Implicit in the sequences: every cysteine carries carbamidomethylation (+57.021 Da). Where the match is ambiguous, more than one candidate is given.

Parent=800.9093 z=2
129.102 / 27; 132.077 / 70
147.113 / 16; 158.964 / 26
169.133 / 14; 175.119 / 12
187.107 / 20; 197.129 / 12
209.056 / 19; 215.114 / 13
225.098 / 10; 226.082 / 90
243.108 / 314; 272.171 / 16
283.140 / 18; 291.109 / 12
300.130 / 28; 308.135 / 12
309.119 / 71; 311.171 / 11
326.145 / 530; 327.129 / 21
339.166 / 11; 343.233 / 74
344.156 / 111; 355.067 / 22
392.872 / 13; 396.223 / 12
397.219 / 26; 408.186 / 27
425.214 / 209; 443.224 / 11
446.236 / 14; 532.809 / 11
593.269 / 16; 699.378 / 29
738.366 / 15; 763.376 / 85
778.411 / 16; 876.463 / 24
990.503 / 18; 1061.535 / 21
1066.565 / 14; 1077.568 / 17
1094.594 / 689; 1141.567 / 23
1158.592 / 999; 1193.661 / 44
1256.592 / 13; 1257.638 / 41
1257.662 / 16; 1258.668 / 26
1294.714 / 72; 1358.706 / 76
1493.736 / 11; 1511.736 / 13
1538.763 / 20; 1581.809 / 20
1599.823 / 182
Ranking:
#1 NQTVPANIGIM[+15.9949]SSPR (99%)
Error: +0.1 ppm | Explained intensity: 80% | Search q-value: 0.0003 | Organism: Nitrososphaera viennensis
Peak identities:
y11	1158.59
y11-CH4SO	1094.59
b3-H2O	326.15
b2	243.11
b4-H2O	425.21
b3	344.16
b2-NH3	226.08
y7	763.38
y13	1358.71
y13-CH4SO	1294.71
y12-CH4SO	1193.66
y7-CH4SO	699.38
y8	876.46
y11-NH3	1141.57
y10	1061.54
b3-NH3	327.13
internal PAN	283.14
y9	990.50
y5	593.27
y2	272.17
y12	1257.66
y4	446.24
internal VP-CO	169.13
a2	215.11
internal PANI	396.22
internal VP	197.13
y1	175.12
b4	443.22
b2-H2O	225.10

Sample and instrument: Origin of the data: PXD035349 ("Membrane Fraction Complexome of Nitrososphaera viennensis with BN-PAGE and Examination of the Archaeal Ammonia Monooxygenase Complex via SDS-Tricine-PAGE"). The analysed material came from Nitrososphaera viennensis EN76. Proteins were cut into peptides with trypsin. Instrument | Q Exactive HF. Where isotope peaks gave a fragment's charge, it was converted to its singly charged m/z.